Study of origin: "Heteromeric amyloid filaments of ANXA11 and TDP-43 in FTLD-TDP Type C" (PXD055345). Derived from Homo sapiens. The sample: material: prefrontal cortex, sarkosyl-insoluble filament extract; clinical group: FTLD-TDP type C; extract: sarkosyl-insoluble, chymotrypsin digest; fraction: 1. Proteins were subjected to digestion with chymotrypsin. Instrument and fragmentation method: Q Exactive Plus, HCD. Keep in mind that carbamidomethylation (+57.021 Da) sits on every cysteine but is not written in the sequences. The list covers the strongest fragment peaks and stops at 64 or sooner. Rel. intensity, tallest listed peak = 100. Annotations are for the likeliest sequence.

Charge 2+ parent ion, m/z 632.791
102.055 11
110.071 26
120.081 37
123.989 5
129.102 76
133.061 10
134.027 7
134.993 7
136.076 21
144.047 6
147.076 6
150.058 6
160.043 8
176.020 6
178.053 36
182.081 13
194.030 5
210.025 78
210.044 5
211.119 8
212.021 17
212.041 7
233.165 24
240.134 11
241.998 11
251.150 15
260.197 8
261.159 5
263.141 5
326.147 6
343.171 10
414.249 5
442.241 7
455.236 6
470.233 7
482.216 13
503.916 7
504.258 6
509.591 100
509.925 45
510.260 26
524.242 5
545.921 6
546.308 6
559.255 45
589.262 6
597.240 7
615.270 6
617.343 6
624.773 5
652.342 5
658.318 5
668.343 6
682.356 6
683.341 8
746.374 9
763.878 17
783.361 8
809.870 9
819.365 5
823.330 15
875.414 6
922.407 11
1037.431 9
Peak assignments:
482.216: y3
597.240: y4
823.330: y6
922.407: y7
1037.431: y8
343.171: b3
442.241: b4
783.361: b7
470.233: b8++
211.119: b2-NH3
326.147: b3-NH3
102.055: immonium E
120.081: immonium F
ID: ARDVPEDRCF (99%)
Calculated monoisotopic mass: 1263.5666 Da
Matched intensity: 16%
Backbone bonds with an ion: 6 of 9
Protein's organism: Homo sapiens
Measured neutral mass: 1263.567 Da